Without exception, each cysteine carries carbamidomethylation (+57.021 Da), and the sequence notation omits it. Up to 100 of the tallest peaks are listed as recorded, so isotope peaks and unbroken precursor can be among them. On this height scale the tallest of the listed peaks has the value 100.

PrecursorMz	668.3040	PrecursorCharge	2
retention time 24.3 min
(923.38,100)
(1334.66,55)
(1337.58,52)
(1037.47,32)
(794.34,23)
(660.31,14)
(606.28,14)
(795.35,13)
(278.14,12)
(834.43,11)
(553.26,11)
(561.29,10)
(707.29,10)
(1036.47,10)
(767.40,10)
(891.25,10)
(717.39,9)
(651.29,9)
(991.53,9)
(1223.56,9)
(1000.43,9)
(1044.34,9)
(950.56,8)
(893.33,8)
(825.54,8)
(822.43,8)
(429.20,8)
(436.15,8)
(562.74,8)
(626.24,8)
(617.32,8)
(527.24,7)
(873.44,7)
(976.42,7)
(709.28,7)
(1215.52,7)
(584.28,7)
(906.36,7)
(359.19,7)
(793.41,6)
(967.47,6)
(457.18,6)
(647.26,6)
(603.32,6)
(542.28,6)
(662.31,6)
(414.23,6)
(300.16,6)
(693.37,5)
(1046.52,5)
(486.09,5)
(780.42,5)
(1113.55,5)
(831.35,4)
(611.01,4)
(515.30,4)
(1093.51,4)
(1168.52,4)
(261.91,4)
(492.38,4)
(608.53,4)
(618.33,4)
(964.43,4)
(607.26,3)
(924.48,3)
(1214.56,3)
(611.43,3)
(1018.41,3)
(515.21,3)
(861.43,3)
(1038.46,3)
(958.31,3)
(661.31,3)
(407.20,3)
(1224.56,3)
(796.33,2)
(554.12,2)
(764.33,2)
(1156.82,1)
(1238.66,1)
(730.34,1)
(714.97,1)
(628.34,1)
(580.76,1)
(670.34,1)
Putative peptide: DALLESTGMENR, probability 80%
Annotation:
- 923.38: y_8
- 794.34: y_7
- 795.35: y_7 13C
- 1036.47: y_9
- 906.36: y_8-17
- 542.28: b_5
- 300.16: b_3

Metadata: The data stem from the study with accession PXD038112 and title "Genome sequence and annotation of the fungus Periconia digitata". Species of origin: Periconia digitata. Proteomic data were generated to support genome annotation of the fungus Periconia digitata, grown in several liquid media. Mycelium proteins were extracted sequentially with different buffers and analysed by LC-MS/MS. Experimental condition: strain: Y3 (CNCM I-4278); material: mycelium. The enzyme used for digestion was trypsin. These spectra were measured on timsTOF Pro.